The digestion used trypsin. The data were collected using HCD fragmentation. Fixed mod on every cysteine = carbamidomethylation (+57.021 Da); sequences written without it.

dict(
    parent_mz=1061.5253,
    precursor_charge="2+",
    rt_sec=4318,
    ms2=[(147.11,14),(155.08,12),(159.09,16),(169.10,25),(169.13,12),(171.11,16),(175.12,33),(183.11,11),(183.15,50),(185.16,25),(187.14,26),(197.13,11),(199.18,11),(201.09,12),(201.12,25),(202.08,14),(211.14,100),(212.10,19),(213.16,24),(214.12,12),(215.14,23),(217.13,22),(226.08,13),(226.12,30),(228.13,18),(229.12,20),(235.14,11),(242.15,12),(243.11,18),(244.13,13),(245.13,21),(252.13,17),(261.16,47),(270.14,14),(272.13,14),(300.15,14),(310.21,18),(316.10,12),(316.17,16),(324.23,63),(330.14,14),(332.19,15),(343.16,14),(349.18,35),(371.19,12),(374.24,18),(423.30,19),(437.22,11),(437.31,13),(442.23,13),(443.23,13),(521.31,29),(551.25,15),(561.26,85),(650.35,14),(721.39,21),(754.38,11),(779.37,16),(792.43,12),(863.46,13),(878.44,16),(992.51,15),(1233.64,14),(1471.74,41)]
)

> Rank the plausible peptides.
LSNQM(ox)GLEAAVEAAAEFLNK - very strong

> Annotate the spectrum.
y1 (147.11), b2-H2O (183.11), b2 (201.12), y2-NH3 (244.13), y2 (261.16), y3 (374.24), b4 (443.23), y4 (521.31), y5 (650.35), y6 (721.39), y7 (792.43), y8 (863.46), y9 (992.51), y12 (1233.64)

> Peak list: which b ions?
b2 and b4.

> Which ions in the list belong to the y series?
y1, y2, y3, y4, y5, y6, y7, y8, y9 and y12.